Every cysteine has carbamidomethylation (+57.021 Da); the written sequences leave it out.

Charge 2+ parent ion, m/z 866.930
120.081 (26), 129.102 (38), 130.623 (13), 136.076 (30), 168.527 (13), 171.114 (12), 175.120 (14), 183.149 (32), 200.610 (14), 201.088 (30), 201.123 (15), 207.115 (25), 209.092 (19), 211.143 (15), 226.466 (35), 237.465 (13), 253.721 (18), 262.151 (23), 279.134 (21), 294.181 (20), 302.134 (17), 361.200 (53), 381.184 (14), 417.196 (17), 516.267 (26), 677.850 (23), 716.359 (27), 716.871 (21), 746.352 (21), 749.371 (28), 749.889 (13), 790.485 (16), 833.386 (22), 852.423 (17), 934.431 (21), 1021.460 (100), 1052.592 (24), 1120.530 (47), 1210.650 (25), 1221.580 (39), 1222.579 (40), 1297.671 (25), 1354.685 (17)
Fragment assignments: 175.120 y1, 361.200 y2, 746.352 y7, 833.386 y8, 417.196 y8++, 934.431 y9, 1021.460 y10, 1120.530 y11, 1221.580 y12, 716.359 y14++, 201.088 b2, 302.134 b3, 1222.579 y12 isotope
Peptide: AETPLTVSTSGAAADWR
Probability correct: 0.99
PTMs: none
Formula: C74H117N21O27
Theoretical neutral mass: 1731.8428 Da
Cleavages seen: 10 of 16
Residues the ladder does not order: A1-E2, P4-L5, G11-D15

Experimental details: Recorded for this sample: organism: Mycobacterium smegmatis; material: cell lysate immunoprecipitate; treatment: anti-FLAG pull-down; time: 12 h growth. The proteins underwent trypsin digestion. Fragmentation was carried out by HCD, with orbitrap as the instrument.